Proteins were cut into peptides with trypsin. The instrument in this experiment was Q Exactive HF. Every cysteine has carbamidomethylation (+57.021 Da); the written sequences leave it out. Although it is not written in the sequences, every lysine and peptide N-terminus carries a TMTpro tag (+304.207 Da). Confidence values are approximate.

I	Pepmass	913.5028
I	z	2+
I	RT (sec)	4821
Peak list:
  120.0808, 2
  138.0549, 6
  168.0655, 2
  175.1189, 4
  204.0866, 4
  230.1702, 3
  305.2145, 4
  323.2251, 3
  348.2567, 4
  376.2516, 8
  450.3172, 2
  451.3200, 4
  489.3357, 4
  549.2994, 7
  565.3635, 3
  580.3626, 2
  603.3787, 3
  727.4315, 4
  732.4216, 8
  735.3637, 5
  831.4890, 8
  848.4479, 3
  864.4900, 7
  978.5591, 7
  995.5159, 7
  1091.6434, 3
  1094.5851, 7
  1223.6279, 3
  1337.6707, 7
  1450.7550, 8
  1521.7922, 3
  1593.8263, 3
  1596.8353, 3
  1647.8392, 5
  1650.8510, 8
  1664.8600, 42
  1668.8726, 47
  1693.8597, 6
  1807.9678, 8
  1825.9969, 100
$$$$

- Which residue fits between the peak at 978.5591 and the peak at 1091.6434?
  The gap equals 113.0843 and corresponds to leucine or isoleucine (L/I), which has a residue mass of 113.0841.

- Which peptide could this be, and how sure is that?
  ALNEVFIGESLSSR
Confidence: 99%

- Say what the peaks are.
  175.1189,y1
549.2994,y5
735.3637,y7
848.4479,y8
995.5159,y9
1094.5851,y10
1223.6279,y11
1337.6707,y12
1450.7550,y13
376.2516,b1
489.3357,b2
603.3787,b3
732.4216,b4
831.4890,b5
978.5591,b6
1091.6434,b7
348.2567,a1
1825.9969,prec
120.0808,imm(F)
305.2145,cleaved tag

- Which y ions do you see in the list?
  y1, y5, y7, y8, y9, y10, y11, y12 and y13.

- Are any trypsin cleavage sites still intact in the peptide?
  Zero missed sites.

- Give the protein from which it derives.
  NAD kinase 2, mitochondrial (Nadk2, Q1HCL7), residues 257 to 270.